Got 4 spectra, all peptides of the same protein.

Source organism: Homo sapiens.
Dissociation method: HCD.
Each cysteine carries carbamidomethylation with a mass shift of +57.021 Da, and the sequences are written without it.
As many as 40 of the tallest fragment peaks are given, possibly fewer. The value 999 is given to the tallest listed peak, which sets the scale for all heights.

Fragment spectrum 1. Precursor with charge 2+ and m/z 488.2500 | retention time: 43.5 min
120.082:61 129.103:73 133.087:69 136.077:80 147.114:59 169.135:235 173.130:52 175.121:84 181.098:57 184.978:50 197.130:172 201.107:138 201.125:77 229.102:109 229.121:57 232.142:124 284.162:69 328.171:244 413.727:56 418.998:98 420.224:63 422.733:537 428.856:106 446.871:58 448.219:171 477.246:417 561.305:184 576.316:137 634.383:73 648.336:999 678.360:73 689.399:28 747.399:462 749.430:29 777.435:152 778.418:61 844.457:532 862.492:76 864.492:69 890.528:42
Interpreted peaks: 169.135 (internal PV-CO) | 173.130 (internal SL-CO) | 175.121 (y1) | 197.130 (internal PV) | 201.107 (a2) | 201.125 (internal SL) | 229.102 (b2) | 232.142 (y2) | 284.162 (internal PVS) | 328.171 (b3) | 413.727 (y8-H2O++) | 422.733 (y8++) | 448.219 (y4) | 561.305 (y5) | 648.336 (y6) | 747.399 (y7) | 844.457 (y8)
Candidate: MPVSLSEGR
Reliability: 90%

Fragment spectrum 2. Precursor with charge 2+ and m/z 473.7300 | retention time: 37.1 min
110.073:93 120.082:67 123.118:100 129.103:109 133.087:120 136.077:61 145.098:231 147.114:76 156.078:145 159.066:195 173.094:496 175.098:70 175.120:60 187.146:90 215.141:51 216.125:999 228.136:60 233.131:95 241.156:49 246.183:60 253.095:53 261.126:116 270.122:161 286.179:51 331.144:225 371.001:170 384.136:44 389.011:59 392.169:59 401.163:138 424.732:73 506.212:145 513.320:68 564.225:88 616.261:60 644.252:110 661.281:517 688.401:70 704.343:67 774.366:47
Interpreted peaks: 110.073 (H immonium) | 136.077 (Y immonium) | 145.098 (a2) | 156.078 (y1) | 173.094 (b2) | 233.131 (internal PY-CO) | 253.095 (y2-NH3) | 261.126 (internal PY) | 270.122 (y2) | 286.179 (b3) | 331.144 (y5++) | 384.136 (y3-NH3) | 392.169 (internal PYM) | 401.163 (y3) | 506.212 (internal PYMN) | 564.225 (y4) | 644.252 (y5-NH3) | 661.281 (y5) | 774.366 (y6)
Candidate: TAIPYMNH
Reliability: 99%

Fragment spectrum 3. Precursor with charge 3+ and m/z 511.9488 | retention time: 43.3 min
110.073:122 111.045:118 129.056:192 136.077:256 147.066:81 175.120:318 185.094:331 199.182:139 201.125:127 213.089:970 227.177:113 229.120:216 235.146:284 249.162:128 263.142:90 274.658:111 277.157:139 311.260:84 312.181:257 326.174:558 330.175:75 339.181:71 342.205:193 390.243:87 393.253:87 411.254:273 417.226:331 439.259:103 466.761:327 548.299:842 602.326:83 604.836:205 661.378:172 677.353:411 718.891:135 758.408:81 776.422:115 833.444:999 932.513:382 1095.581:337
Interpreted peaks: 110.073 (H immonium) | 136.077 (Y immonium) | 175.120 (y1) | 185.094 (a2) | 199.182 (internal LI-CO) | 201.125 (internal DL-CO) | 213.089 (b2) | 227.177 (internal LI) | 229.120 (internal DL) | 235.146 (internal YV-CO) | 249.162 (internal IY-CO) | 263.142 (internal YV) | 274.658 (y4++) | 277.157 (internal IY) | 312.181 (y2) | 326.174 (b3) | 330.175 (y5-H2O++) | 339.181 (y5++) | 342.205 (internal DLI) | 390.243 (internal LIY) | 411.254 (y3) | 417.226 (y7++) | 439.259 (b4) | 466.761 (y8++) | 548.299 (y9++) | 602.326 (b5) | 604.836 (y10++) | 661.378 (y11++) | 677.353 (y5) | 718.891 (y12++) | 758.408 (b7) | 776.422 (y6) | 833.444 (y7) | 932.513 (y8) | 1095.581 (y9)
Candidate: PDLIYVGVEHVHR
Reliability: 99%

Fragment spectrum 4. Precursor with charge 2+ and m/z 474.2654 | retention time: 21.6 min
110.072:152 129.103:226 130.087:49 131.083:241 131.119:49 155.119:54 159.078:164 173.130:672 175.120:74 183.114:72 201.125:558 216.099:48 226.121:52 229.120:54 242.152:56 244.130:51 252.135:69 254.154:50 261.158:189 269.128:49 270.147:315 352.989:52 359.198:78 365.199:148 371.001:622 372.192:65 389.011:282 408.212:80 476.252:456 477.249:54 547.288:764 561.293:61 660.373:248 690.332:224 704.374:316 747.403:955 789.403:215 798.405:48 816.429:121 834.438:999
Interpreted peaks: 129.103 (y1-H2O) | 130.087 (y1-NH3) | 131.083 (internal AS-CO) | 159.078 (internal AS) | 173.130 (a2) | 183.114 (b2-H2O) | 201.125 (b2) | 216.099 (internal SQ) | 244.130 (y2-NH3) | 261.158 (y2) | 270.147 (b3-H2O) | 359.198 (internal SSLA) | 365.199 (y7-H2O++) | 372.192 (y3-NH3) | 476.252 (y4) | 547.288 (y5) | 660.373 (y6) | 747.403 (y7) | 816.429 (y8-H2O) | 834.438 (y8)
Candidate: ISSLASQNK
Reliability: 99%

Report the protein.
Zinc finger protein 280A (ZNF280A, P59817).

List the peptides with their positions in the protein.
PDLIYVGVEHVHR (30-42), MPVSLSEGR (101-109), ISSLASQNK (255-263), TAIPYMNH (434-441).

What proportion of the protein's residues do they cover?
They cover 7% of the protein, 39 of its 542 residues.